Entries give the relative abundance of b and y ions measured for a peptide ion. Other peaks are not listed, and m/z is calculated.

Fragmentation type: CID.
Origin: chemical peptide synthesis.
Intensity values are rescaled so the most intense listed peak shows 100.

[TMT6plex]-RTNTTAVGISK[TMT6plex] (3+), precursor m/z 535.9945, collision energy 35
288.700 <3>[y3²⁺]  351.708 <3>[b4²⁺]  366.744 <3>[y5²⁺]  376.276 <29>[y1]  386.271 <3>[b1]  402.232 <14>[b5²⁺]
437.751 <43>[b6²⁺]  452.787 <3>[y7²⁺]  463.308 <57>[y2]  487.319 <66>[b2]  503.311 <100>[y8²⁺]  515.796 <89>[b8²⁺]
572.338 <37>[b9²⁺]  576.392 <17>[y3]  601.362 <6>[b3]  610.856 <6>[y10²⁺]  615.854 <11>[b10²⁺]  633.413 <43>[y4]
732.482 <9>[y5]  803.519 <6>[y6]  874.494 <6>[b6]  973.563 <3>[b7]  1030.584 <6>[b8]

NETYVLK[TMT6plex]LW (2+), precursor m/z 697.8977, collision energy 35
205.097 <3>[y1]  244.093 <5>[b2]  318.181 <19>[y2]  345.140 <4>[b3]  444.299 <2>[y5²⁺]  508.204 <6>[b4]
525.831 <5>[y6²⁺]  539.311 <58>[b7²⁺]  576.355 <8>[y7²⁺]  595.853 <100>[b8²⁺]  607.272 <15>[b5]  640.876 <4>[y8²⁺]
675.439 <51>[y3]  720.356 <9>[b6]  788.523 <28>[y4]  887.592 <20>[y5]  1050.655 <10>[y6]  1077.614 <39>[b7]
1151.703 <8>[y7]  1190.698 <6>[b8]

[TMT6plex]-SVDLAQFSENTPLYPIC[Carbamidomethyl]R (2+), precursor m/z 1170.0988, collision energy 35
416.271 <8>[b2]  448.234 <3>[y3]  531.298 <100>[b3]  545.286 <84>[y4]  644.382 <32>[b4]  708.350 <22>[y5]
715.419 <36>[b5]  812.893 <2>[y13²⁺]  821.434 <3>[y6]  843.477 <48>[b6]  848.412 <4>[y14²⁺]  904.954 <2>[y15²⁺]
918.487 <85>[y7]  962.467 <12>[y16²⁺]  990.546 <32>[b7]  1012.001 <4>[y17²⁺]  1019.534 <18>[y8]  1077.578 <15>[b8]
1133.577 <33>[y9]  1206.620 <17>[b9]  1262.620 <14>[y10]  1320.663 <26>[b10]  1349.652 <37>[y11]  1421.711 <43>[b11]
1496.720 <35>[y12]  1518.764 <1>[b12]  1624.779 <23>[y13]  1631.848 <24>[b13]  1695.816 <27>[y14]  1794.911 <52>[b14]
1808.900 <58>[y15]  1891.964 <2>[b15]  1923.927 <12>[y16]

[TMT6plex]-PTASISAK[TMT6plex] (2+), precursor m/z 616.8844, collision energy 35
367.734 <1>[y5²⁺]  376.276 <75>[y1]  428.271 <41>[b2]  447.313 <32>[y2]  499.308 <52>[b3]  534.345 <100>[y3]
586.340 <81>[b4]  647.429 <45>[y4]  699.424 <38>[b5]  734.461 <78>[y5]  786.456 <33>[b6]  805.498 <44>[y6]
857.493 <23>[b7]  906.546 <24>[y7]

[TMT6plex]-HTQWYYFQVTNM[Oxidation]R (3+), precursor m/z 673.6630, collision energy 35
298.671 <3>[b3²⁺]  322.154 <5>[y2]  367.229 <1>[b1]  382.690 <4>[y6²⁺]  391.711 <23>[b4²⁺]  436.197 <21>[y3]
456.224 <5>[y7²⁺]  468.277 <1>[b2]  473.243 <67>[b5²⁺]  537.245 <62>[y4]  554.774 <53>[b6²⁺]  596.335 <13>[b3]
619.287 <8>[y9²⁺]  628.309 <17>[b7²⁺]  636.313 <47>[y5]  692.338 <100>[b8²⁺]  712.327 <6>[y10²⁺]  741.872 <87>[b9²⁺]
764.372 <37>[y6]  782.415 <13>[b4]  792.396 <30>[b10²⁺]  849.417 <9>[b11²⁺]  911.440 <29>[y7]  922.935 <9>[b12²⁺]
945.478 <21>[b5]  1074.504 <16>[y8]  1108.541 <14>[b6]  1237.567 <2>[y9]  1255.610 <5>[b7]

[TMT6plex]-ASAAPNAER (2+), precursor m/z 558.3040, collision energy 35
175.119 <27>[y1]  301.207 <20>[b1]  304.162 <3>[y2]  329.169 <3>[y6²⁺]  364.688 <2>[y7²⁺]  375.199 <6>[y3]
388.239 <15>[b2]  408.204 <2>[y8²⁺]  459.276 <25>[b3]  489.242 <3>[y4]  530.314 <100>[b4]  586.294 <20>[y5]
627.366 <2>[b5]  657.331 <15>[y6]  728.369 <15>[y7]  741.409 <18>[b6]  812.446 <20>[b7]  815.401 <41>[y8]
941.489 <58>[b8]

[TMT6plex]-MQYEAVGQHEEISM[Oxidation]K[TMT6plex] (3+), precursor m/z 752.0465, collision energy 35
376.276 <22>[y1]  489.269 <7>[b2]  523.311 <7>[y2]  559.789 <11>[y7²⁺]  610.343 <37>[y3]  623.819 <11>[y8²⁺]
637.313 <44>[b9²⁺]  652.333 <11>[b3]  701.835 <100>[b10²⁺]  723.427 <26>[y4]  737.382 <22>[y11²⁺]  766.356 <85>[b11²⁺]
781.375 <15>[b4]  822.898 <52>[b12²⁺]  852.470 <48>[y5]  866.414 <11>[b13²⁺]  883.435 <4>[y13²⁺]  939.932 <7>[b14²⁺]
951.481 <22>[b6]  981.512 <22>[y6]  1008.502 <15>[b7]  1118.571 <7>[y7]  1136.561 <30>[b8]

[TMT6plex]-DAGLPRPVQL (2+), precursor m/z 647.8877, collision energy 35
260.160 <5>[y2]  345.197 <58>[b1]  359.229 <1>[y3]  416.234 <14>[b2]  420.250 <26>[b6²⁺]  456.282 <15>[y4]
468.777 <3>[b7²⁺]  473.256 <38>[b3]  475.793 <1>[y9²⁺]  518.311 <20>[b8²⁺]  582.340 <52>[b9²⁺]  586.340 <100>[b4]
612.383 <3>[y5]  683.393 <4>[b5]  709.436 <60>[y6]  822.520 <62>[y7]  839.494 <18>[b6]  879.541 <35>[y8]
950.578 <90>[y9]  1035.615 <3>[b8]

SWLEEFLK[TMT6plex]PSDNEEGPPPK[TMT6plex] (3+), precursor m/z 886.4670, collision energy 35
334.221 <10>[y4²⁺]  362.731 <4>[y5²⁺]  376.276 <24>[y1]  387.203 <2>[b3]  427.253 <4>[y6²⁺]  473.328 <24>[y2]
491.774 <6>[y7²⁺]  516.245 <6>[b4]  570.381 <12>[y3]  606.309 <4>[y9²⁺]  631.853 <26>[b8²⁺]  645.288 <6>[b5]
649.825 <8>[y10²⁺]  667.434 <30>[y4]  680.379 <6>[b9²⁺]  698.351 <100>[y11²⁺]  723.895 <8>[b10²⁺]  724.456 <32>[y5]
781.409 <10>[b11²⁺]  792.356 <8>[b6]  838.430 <18>[b12²⁺]  853.498 <38>[y6]  876.980 <70>[y12²⁺]  902.951 <8>[b13²⁺]
905.440 <8>[b7]  933.522 <18>[y13²⁺]  967.473 <20>[b14²⁺]  982.541 <12>[y7]  995.983 <20>[b15²⁺]  1007.057 <18>[y14²⁺]
1044.510 <10>[b16²⁺]  1071.578 <16>[y15²⁺]  1093.036 <10>[b17²⁺]  1096.584 <12>[y8]  1136.099 <8>[y16²⁺]  1141.562 <12>[b18²⁺]
1192.641 <8>[y17²⁺]  1211.611 <4>[y9]  1262.698 <68>[b8]  1285.681 <4>[y18²⁺]  1298.643 <4>[y10]  1359.751 <4>[b9]
1395.695 <40>[y11]  1561.810 <2>[b11]  1990.960 <6>[b15]

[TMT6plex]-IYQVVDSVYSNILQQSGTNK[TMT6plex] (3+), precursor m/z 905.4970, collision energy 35
343.254 <5>[b1]  368.214 <2>[y5²⁺]  376.276 <27>[y1]  490.319 <23>[y2]  496.272 <7>[y7²⁺]  506.318 <2>[b2]
552.814 <2>[y8²⁺]  591.366 <18>[y3]  634.376 <9>[b3]  648.388 <75>[y4]  666.378 <2>[y10²⁺]  709.894 <5>[y11²⁺]
733.445 <14>[b4]  735.420 <68>[y5]  791.425 <11>[y12²⁺]  832.513 <23>[b5]  840.960 <11>[y13²⁺]  863.478 <73>[y6]
884.476 <32>[y14²⁺]  947.540 <9>[b6]  991.537 <45>[y7]  1034.572 <100>[b7]  1041.057 <2>[y17²⁺]  1104.621 <36>[y8]
1133.640 <34>[b8]  1186.618 <2>[y19²⁺]  1217.705 <2>[y9]  1296.704 <16>[b9]  1331.748 <2>[y10]  1383.736 <5>[b10]
1418.780 <2>[y11]  1497.779 <2>[b11]  1610.863 <11>[b12]  1723.947 <7>[b13]  1852.005 <2>[b14]

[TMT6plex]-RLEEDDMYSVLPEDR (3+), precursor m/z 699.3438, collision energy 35
290.146 <15>[y2]  315.166 <8>[y5²⁺]  379.224 <6>[b4²⁺]  386.271 <1>[b1]  408.217 <1>[y7²⁺]  419.188 <2>[y3]
436.737 <62>[b5²⁺]  489.748 <3>[y8²⁺]  494.251 <100>[b6²⁺]  499.355 <7>[b2]  516.241 <49>[y4]  555.268 <2>[y9²⁺]
559.771 <16>[b7²⁺]  612.782 <6>[y10²⁺]  628.398 <10>[b3]  629.325 <32>[y5]  641.303 <45>[b8²⁺]  670.295 <12>[y11²⁺]
684.819 <40>[b9²⁺]  728.394 <16>[y6]  734.817 <46>[y12²⁺]  757.441 <5>[b4]  790.895 <53>[b11²⁺]  799.338 <2>[y13²⁺]
815.426 <35>[y7]  839.421 <3>[b12²⁺]  872.468 <4>[b5]  903.943 <33>[b13²⁺]  961.456 <36>[b14²⁺]  978.489 <14>[y8]
987.494 <6>[b6]  1109.530 <34>[y9]  1118.535 <9>[b7]  1224.557 <13>[y10]  1281.598 <2>[b8]  1339.583 <1>[y11]
1368.630 <2>[b9]  1467.699 <3>[b10]  1468.626 <3>[y12]  1580.783 <3>[b11]

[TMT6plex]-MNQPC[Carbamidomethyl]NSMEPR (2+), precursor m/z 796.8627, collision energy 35
272.172 <45>[y2]  361.211 <9>[b1]  367.169 <1>[y6²⁺]  401.214 <2>[y3]  447.184 <3>[y7²⁺]  475.254 <16>[b2]
495.710 <1>[y8²⁺]  532.255 <2>[y4]  559.740 <3>[y9²⁺]  603.312 <56>[b3]  619.287 <9>[y5]  700.365 <3>[b4]
733.330 <18>[y6]  860.396 <7>[b5]  893.360 <3>[y7]  974.439 <13>[b6]  990.413 <75>[y8]  1061.471 <7>[b7]
1118.472 <9>[y9]  1192.511 <12>[b8]  1232.515 <29>[y10]  1321.554 <100>[b9]  1418.606 <5>[b10]

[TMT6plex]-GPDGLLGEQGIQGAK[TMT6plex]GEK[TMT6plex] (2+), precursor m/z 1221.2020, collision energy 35
376.276 <3>[y1]  499.271 <64>[b3]  505.318 <4>[y2]  556.293 <8>[b4]  562.340 <5>[y3]  669.377 <18>[b5]
673.414 <1>[y9²⁺]  737.443 <2>[y10²⁺]  782.461 <16>[b6]  801.964 <1>[y11²⁺]  830.475 <7>[y12²⁺]  839.482 <4>[b7]
887.017 <3>[y13²⁺]  919.598 <10>[y4]  940.536 <10>[b15²⁺]  943.559 <6>[y14²⁺]  968.525 <26>[b8]  969.046 <3>[b16²⁺]
972.070 <65>[y15²⁺]  990.635 <6>[y5]  1033.568 <10>[b17²⁺]  1047.656 <32>[y6]  1078.110 <37>[y17²⁺]  1096.584 <13>[b9]
1153.605 <8>[b10]  1175.715 <32>[y7]  1266.689 <14>[b11]  1288.799 <4>[y8]  1345.820 <25>[y9]  1394.748 <23>[b12]
1451.769 <4>[b13]  1473.879 <14>[y10]  1522.806 <6>[b14]  1602.922 <5>[y11]  1659.943 <25>[y12]  1773.027 <16>[y13]
1880.064 <11>[b15]  1886.111 <2>[y14]  1937.086 <3>[b16]  1943.133 <100>[y15]

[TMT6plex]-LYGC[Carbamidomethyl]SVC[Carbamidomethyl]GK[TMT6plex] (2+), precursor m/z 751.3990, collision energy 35
343.254 <50>[b1]  376.276 <13>[y1]  433.297 <24>[y2]  506.318 <39>[b2]  563.339 <19>[b3]  580.276 <3>[y8²⁺]
593.328 <75>[y3]  692.396 <23>[y4]  723.370 <23>[b4]  779.428 <33>[y5]  810.402 <25>[b5]  909.470 <27>[b6]
939.459 <23>[y6]  996.480 <84>[y7]  1069.501 <18>[b7]  1126.522 <7>[b8]  1159.544 <100>[y8]